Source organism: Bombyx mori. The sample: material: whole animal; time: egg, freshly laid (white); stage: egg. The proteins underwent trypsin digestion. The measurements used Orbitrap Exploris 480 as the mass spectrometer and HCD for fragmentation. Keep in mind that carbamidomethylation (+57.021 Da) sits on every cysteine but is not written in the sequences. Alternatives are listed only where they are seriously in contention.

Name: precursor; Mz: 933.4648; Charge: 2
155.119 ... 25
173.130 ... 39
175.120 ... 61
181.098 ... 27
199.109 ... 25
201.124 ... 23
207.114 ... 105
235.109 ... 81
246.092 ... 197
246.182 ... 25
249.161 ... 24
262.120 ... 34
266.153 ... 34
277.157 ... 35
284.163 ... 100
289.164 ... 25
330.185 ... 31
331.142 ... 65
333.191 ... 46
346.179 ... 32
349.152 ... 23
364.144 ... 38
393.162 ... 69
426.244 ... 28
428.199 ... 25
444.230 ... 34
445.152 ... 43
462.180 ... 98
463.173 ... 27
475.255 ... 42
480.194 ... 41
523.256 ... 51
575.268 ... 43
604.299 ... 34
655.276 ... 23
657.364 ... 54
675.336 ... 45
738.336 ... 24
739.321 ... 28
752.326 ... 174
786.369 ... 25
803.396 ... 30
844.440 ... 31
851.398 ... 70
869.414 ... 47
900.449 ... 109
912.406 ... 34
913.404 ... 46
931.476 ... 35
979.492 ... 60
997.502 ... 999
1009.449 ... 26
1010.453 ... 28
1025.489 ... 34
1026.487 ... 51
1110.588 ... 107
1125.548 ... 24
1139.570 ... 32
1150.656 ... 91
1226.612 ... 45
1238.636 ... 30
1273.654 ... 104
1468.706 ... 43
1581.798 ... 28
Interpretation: MNFSIYLPPQAEGGDVK
Confidence in the match: confident, 99%
Modifications: none; Calculated monoisotopic mass: 1864.9029 Da; Protein: S-formylglutathione hydrolase (A0A8R2AJN6); Protein positions: 31-47; Precursor neutral mass: 1864.915 Da; Order not fixed by the main ion series: M1-N2, G13-D15, V16-K17
Assignments: 173.130 = int(SI-CO), 201.124 = int(SI), 207.114 = int(FS-CO), 235.109 = int(FS), 246.092 = b2, 246.182 = y2, 249.161 = int(IY-CO), 262.120 = int(NF), 277.157 = int(IY), 331.142 = int(NFS-H2O), 349.152 = int(NFS), 393.162 = b3, 462.180 = b4-H2O, 463.173 = b4-NH3, 475.255 = y5, 480.194 = b4, 523.256 = int(PPQAE), 575.268 = b5-H2O, 604.299 = y6, 675.336 = y7, 738.336 = b6-H2O, 739.321 = b6-NH3, 786.369 = y8-NH3, 803.396 = y8, 900.449 = y9, 979.492 = y10-H2O, 997.502 = y10, 1110.588 = y11, 1273.654 = y12